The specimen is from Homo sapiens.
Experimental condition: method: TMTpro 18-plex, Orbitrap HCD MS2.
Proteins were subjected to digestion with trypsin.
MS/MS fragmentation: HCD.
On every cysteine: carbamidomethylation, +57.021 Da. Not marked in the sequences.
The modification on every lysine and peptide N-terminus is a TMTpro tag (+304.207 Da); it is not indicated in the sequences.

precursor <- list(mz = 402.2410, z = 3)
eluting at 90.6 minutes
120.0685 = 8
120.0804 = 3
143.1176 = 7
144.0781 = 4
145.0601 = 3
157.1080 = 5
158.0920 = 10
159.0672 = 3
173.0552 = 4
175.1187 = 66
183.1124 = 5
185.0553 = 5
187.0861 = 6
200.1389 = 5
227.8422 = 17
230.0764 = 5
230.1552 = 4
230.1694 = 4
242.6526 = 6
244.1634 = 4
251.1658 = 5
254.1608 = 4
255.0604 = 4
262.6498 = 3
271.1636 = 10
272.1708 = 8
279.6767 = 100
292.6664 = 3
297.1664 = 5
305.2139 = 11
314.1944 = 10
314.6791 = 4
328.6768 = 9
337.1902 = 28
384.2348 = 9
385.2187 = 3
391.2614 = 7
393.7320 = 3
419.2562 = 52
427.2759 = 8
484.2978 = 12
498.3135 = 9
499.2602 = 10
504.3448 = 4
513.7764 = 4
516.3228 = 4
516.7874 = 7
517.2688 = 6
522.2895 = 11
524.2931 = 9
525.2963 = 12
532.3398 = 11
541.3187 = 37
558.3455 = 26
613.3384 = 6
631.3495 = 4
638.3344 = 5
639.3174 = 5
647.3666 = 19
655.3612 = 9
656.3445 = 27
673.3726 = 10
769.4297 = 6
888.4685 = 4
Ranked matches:
1) NLN(deam)GGLRR | secure
Formula: C44[13C]7H90N16[15N]2O15
Precursor error: +0.3 ppm
Share of listed intensity explained: 71%
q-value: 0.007
Protein match: DNA mismatch repair protein Msh6 (MSH6, P52701)
Residues the ladder does not order: G5-R7
Fragment annotation:
m/z 145.0601: int. N(deam)G-28
m/z 157.1080: y1-18
m/z 158.0920: y1-17
m/z 173.0552: int. N(deam)G
m/z 175.1187: y1
m/z 230.0764: int. N(deam)GG
m/z 242.6526: y4-17^2+
m/z 251.1658: y4^2+
m/z 271.1636: y5-17^2+
m/z 279.6767: y5^2+
m/z 305.2139: cleaved tag
m/z 314.1944: y2-17
m/z 328.6768: y6-17^2+
m/z 337.1902: y6^2+
m/z 384.2348: int. GGLR
m/z 385.2187: y7-17^2+
m/z 391.2614: a1
m/z 393.7320: y7^2+
m/z 419.2562: b1
m/z 427.2759: y3-17
m/z 484.2978: y4-17
m/z 504.3448: a2
m/z 532.3398: b2
m/z 541.3187: y5-17
m/z 558.3455: y5
m/z 647.3666: b3
m/z 656.3445: y6-17
m/z 673.3726: y6
m/z 769.4297: y7-17